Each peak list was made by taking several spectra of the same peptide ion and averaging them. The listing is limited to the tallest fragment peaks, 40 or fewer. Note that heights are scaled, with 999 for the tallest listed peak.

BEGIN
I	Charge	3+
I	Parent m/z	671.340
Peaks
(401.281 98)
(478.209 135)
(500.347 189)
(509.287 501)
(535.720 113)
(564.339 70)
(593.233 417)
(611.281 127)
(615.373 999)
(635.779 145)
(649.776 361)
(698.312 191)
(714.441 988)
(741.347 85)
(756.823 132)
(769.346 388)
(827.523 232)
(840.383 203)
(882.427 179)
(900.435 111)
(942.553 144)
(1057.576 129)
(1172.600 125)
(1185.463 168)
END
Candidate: GRPGAGDSAADDDLVDVLLR
ID confidence: 0.99
Formula: C83H138N26O32 | Calculated mass: 2010.9970 Da | Explained intensity: 84% | Cleavages seen: 11 of 19 | From protein: Trimethyltridecatetraene synthase (CYP92C6, A0A1D6F9Y9) | Residues: 269-288 | Protein's organism: Zea mays | Order not shown by the fragments: G1-D7, L18-R20
Identified fragments: 615.373 [y5] | 714.441 [y6] | 593.233 [b13++] | 769.346 [b9] | 649.776 [b14++] | 827.523 [y7] | 840.383 [b10] | 698.312 [b8] | 500.347 [y4] | 1185.463 [b13] | 942.553 [y8] | 478.209 [b11++] | 756.823 [b16++] | 1057.576 [y9] | 611.281 [b7] | 1172.600 [y10] | 535.720 [b12++] | 401.281 [y3] | 741.347 [a9]

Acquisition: Biological source: Zea mays. The technique used to fragment the peptides was CID.